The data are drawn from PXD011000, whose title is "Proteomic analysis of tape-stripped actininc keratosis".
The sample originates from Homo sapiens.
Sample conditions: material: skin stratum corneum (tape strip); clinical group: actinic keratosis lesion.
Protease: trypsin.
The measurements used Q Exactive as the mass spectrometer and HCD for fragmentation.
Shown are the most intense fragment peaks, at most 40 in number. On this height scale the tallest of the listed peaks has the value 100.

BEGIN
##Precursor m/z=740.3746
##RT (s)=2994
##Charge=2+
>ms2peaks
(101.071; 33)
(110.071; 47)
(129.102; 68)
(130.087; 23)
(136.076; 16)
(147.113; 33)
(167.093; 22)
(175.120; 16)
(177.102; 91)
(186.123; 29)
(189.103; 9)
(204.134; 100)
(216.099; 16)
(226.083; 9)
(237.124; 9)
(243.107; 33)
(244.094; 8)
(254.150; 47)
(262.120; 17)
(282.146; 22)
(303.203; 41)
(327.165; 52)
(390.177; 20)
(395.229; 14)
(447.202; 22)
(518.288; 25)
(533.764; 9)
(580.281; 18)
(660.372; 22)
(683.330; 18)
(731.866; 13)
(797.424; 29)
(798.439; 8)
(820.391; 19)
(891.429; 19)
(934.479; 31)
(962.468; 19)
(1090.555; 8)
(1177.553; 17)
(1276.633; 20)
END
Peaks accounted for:
147.11	y(1) +K
204.13	y(2) +G
303.20	y(3) +V
518.29	y(5) +SQ
660.37	y(7) +AA
797.42	y(8) +H
934.48	y(9) +H
1090.56	y(11) +GV
262.12	b(2) +[Carbamidomethyl]-FG
390.18	b(3) +Q
447.20	b(4) +G
683.33	b(6) +VH
820.39	b(7) +H
891.43	b(8) +A
962.47	b(9) +A
1177.55	b(11) +SQ
1276.63	b(12) +V
129.10	y(1)-H2O
130.09	y(1)-NH3
186.12	y(2)-H2O
580.28	b(11)-H2O++
177.10	a(1)
731.87	prec-NH3++
216.10	int. SQ
243.11	int. GQG
101.07	imm Q
110.07	imm H
Proposed peptide: [Carbamidomethyl]-FGQGVHHAASQVGK
Reliability: moderate, 75%
Alternatives: something unlisted, very low, 25%